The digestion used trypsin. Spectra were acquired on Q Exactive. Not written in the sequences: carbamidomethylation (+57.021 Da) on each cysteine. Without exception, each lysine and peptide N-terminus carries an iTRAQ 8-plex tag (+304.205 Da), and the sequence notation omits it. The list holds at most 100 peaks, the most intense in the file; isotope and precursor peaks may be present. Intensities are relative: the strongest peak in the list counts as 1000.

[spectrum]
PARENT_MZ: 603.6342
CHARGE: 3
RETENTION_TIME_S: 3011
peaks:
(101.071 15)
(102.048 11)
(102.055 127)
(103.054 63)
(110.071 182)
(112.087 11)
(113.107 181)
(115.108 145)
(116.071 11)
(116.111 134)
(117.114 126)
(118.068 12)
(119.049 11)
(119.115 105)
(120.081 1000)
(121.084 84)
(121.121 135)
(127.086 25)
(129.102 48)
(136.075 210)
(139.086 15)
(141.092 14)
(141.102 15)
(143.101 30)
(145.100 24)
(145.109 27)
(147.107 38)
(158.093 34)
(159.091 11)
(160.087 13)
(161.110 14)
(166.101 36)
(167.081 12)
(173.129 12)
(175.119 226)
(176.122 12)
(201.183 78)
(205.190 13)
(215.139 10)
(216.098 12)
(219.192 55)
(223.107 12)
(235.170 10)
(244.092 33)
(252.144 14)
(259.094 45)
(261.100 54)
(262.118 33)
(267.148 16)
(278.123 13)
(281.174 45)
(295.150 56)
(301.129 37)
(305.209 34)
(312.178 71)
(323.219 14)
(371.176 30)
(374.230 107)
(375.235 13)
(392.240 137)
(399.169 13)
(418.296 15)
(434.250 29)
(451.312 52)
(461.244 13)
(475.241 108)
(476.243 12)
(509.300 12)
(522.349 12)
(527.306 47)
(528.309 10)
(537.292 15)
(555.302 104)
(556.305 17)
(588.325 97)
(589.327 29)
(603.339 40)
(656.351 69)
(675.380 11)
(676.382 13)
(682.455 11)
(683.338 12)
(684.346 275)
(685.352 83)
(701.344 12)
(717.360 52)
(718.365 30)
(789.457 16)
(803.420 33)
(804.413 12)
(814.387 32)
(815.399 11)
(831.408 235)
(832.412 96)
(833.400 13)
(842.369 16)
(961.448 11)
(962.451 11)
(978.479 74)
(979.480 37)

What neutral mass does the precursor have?
The m/z less the proton mass (1.00728), all multiplied by 3, is 1807.881 Da.

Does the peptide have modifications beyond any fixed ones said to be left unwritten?
Modifications to report: none.

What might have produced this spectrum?
SYEFFNELYHR
Probability: 0.99

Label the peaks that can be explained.
684.346 = b3+, 831.408 = b4+, 175.119 = y1+, 136.075 = Imm-Y, 110.071 = Imm-H, 113.107 = reporter, 115.108 = reporter, 392.240 = b1+, 121.121 = reporter, 116.111 = reporter, 102.055 = Imm-E, 117.114 = reporter, 475.241 = y3+, 119.115 = reporter, 555.302 = b2+, 588.325 = y4+, 832.412 = b4+ iso1, 685.352 = b3+ iso1, 978.479 = b5+, 312.178 = y2+, 656.351 = a3+, 295.150 = y2-NH3+, 717.360 = y5+, 527.306 = a2+, 979.480 = b5+ iso1, 301.129 = internal YH, 305.209 = tag ion, 158.093 = y1-NH3+, 244.092 = internal NE, 262.118 = internal FN, 803.420 = a4+, 814.387 = y6-NH3+, 718.365 = y5+ iso1, 589.327 = y4+ iso1, 556.305 = b2+ iso1, 537.292 = b2-H2O+, 476.243 = y3+ iso1, 216.098 = internal NE-CO, 176.122 = y1+ iso1, 962.451 = y7-NH3+ iso1, 961.448 = y7-NH3+, 112.087 = Imm-R-NH3, 528.309 = a2+ iso1

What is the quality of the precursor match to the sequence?
The m/z calculates to 603.6352, so the error is -1.6 ppm.

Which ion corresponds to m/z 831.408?
That's b4+ at m/z 831.408, in other words the first 4 residues (SYEF), charge 1+.